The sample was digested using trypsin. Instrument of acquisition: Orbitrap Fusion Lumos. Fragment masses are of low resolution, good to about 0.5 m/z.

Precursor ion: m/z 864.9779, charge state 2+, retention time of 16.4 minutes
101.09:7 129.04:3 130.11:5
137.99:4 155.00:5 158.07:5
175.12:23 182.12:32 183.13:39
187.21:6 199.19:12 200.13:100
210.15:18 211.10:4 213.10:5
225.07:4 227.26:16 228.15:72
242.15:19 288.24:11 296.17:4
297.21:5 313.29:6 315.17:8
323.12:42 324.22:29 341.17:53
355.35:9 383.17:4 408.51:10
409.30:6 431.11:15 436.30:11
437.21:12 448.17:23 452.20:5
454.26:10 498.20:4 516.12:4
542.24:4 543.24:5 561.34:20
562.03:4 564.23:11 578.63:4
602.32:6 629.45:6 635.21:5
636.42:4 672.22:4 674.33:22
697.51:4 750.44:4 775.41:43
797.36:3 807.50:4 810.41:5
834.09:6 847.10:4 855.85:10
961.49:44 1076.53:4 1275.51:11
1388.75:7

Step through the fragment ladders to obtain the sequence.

A precursor at m/z 864.9779 with charge 2+ means a neutral mass of 1727.941 Da.

y ions: C-terminus first, starting mass water plus a proton (19.018):
y1 175.12: +156.10 = R
y2 288.24: +113.12 = L/I
y3 448.17: +159.93 = C(+57.02)
y4 561.34: +113.17 = L/I
y5 674.33: +112.99 = L/I
y6 775.41: +101.08 = T
y7 961.49: +186.08 = W
y8 1076.53: +115.04 = D
y10 1275.51: +198.98 = a gap (could be A + K/Q, in either order)
y11 1388.75: +113.24 = L/I
From the last y ion to the intact peptide (MH+): 340.20 = a gap of unknown composition

Here is the b series, read from the N-terminus and starting from a proton (1.007):
b2 228.15: +227.14 = a gap (could be A + R, or K/Q + V, or L/I + N, in either order)
b3 341.17: +113.02 = L/I
b4 454.26: +113.09 = L/I

These singly charged ions give only part of the sequence: (227.14 Da)LL(198.98 Da)DWTLLC[Carbamidomethyl]LR. L is written for L/I.

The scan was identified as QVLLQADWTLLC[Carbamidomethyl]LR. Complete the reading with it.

- QV: calculated 227.127, observed 227.14
- QA: calculated 199.096, observed 198.98
Whole peptide: calculated 1727.939 Da, measured 1727.941.

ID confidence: 99%
Fragment annotation: [(200.13, "a2"), (228.15, "b2"), (341.17, "b3"), (961.49, "y7"), (775.41, "y6"), (323.12, "b3-H2O"), (175.12, "y1"), (448.17, "y3"), (674.33, "y5"), (561.34, "y4"), (210.15, "b2-H2O"), (431.11, "y3-NH3"), (437.21, "b4-NH3"), (564.23, "b5-H2O"), (288.24, "y2"), (436.30, "b4-H2O"), (1275.51, "y10"), (855.85, "precursor-H2O++"), (454.26, "b4"), (1388.75, "y11"), (101.09, "a1"), (313.29, "a3"), (543.24, "y4-H2O"), (158.07, "y1-NH3"), (635.21, "b6-H2O"), (1076.53, "y8"), (750.44, "b7-H2O")]